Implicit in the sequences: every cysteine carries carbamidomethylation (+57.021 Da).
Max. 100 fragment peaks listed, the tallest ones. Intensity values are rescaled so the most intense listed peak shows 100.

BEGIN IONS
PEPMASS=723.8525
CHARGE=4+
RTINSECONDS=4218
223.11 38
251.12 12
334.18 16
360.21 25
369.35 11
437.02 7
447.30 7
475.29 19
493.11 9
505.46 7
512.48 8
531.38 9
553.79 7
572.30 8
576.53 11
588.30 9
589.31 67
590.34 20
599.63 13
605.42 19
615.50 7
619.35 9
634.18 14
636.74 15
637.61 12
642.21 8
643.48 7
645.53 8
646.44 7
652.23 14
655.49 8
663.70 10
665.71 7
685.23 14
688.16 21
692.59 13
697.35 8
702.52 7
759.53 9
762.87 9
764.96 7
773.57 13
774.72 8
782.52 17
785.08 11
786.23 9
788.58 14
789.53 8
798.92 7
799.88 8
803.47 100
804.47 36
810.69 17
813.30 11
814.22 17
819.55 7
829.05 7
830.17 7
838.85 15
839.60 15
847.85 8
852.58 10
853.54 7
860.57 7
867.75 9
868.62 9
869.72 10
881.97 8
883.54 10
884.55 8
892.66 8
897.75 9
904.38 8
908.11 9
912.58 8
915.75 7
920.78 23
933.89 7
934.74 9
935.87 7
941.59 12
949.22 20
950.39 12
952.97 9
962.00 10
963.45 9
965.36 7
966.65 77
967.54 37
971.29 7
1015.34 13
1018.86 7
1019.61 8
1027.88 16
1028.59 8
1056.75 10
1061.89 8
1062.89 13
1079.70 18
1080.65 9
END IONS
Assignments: y3 +NAR 360.21; y4 +D 475.29; y5 +N 589.31; y6 +L 702.52; y7 +T 803.47; y9 +LY 1079.70; b2 +SY 251.12; b12 2+ 636.74; b14 2+ +YK 782.52; y5-NH3 572.30; b3-H2O 334.18; b4-H2O 447.30; b14-H2O 2+ 773.57; a2 223.11; y16 2+ or y8 966.65; y5 isotope 590.34; y7 isotope 804.47; y9 isotope 1080.65
Putative peptide: SYTITGLQPGTDYKIHLYTLNDNAR and a potassium ion in place of a proton (+37.956 Da), position not fixed by the fragments
Reliability: 90%
Not ruled out: none in contention
Precursor neutral mass: 2891.381 Da

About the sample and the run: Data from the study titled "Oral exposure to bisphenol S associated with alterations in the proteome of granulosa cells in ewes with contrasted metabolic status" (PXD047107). The sample derives from Ovis aries. Conditions of this sample: strain: Ile-de-France; material: granulosa cells from preovulatory follicles; fraction: gel band 1. Digestion protease: trypsin. Mass spectrometer used: LTQ Orbitrap Velos. Expect fragment mass errors of up to 0.5 m/z.